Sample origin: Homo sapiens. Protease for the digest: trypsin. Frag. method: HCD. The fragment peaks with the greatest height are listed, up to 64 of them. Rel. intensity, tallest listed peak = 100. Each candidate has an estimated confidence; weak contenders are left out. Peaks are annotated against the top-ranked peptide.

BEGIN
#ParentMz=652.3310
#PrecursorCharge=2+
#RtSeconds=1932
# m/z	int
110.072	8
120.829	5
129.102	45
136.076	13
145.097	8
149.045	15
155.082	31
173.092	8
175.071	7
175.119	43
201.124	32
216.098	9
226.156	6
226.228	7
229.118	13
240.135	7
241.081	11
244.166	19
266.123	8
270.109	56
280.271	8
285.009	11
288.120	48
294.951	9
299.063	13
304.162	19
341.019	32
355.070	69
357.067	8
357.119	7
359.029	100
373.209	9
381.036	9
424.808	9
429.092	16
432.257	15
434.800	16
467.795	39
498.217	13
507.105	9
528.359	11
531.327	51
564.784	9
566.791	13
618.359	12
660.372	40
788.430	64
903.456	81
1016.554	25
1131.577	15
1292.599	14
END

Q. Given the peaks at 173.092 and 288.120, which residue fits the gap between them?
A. The difference is 115.028, which corresponds to aspartate (D), residue mass 115.027.

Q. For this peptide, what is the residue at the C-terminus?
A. Arginine, R.

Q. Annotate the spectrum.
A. [(175.119, "y1+ +R"), (304.162, "y2+ +E"), (432.257, "y3+ +K"), (531.327, "y4+ +V"), (660.372, "y5+ +E"), (788.430, "y6+ +Q"), (903.456, "y7+ +D"), (1016.554, "y8+ +L"), (1131.577, "y9+ +D"), (173.092, "b2+ +AT"), (288.120, "b3+ +D"), (155.082, "b2-H2O+"), (270.109, "b3-H2O+"), (498.217, "b5-H2O+"), (145.097, "a2+"), (201.124, "internal DL-CO"), (229.118, "internal DL")]

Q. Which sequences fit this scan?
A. ATDLDQEVKER, very strong, 99%

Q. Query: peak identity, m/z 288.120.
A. It is b3+ at m/z 288.120: the first 3 residues (ATD), charge 1+.